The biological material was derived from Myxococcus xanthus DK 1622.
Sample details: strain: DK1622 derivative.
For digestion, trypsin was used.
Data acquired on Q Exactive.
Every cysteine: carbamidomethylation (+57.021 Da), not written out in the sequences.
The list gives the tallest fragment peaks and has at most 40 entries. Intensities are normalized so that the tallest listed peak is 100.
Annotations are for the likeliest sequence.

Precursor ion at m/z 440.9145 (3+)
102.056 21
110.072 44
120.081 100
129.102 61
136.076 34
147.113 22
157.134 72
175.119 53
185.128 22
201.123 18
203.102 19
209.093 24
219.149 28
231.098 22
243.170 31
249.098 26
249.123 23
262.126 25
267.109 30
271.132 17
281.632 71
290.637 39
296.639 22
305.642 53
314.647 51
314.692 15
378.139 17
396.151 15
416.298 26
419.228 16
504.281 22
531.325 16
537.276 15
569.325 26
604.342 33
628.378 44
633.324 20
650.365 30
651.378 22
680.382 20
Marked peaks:
- y_1 +R, 175.12
- y_3 +KL, 416.30
- y_4 +D, 531.33
- y_5 +P, 628.38
- y_5^2, 314.69
- y_8^2 +HEL, 504.28
- b_2 +AL, 185.13
- b_5^2 +EHE, 290.64
- b_5-H2O^2, 281.63
- a_2, 157.13
- int EHE-H2O, 378.14
- int EHE, 396.15
- imm E, 102.06
- imm H, 110.07
Match: ALEHELPDKLR
How sure: almost certain, 99%
Calculated mass: 1319.7197 Da; Explained intensity: 38%; Backbone bonds with an ion: 7 of 10; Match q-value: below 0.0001; Taxon: Myxococcus xanthus; Measured neutral mass: 1319.722 Da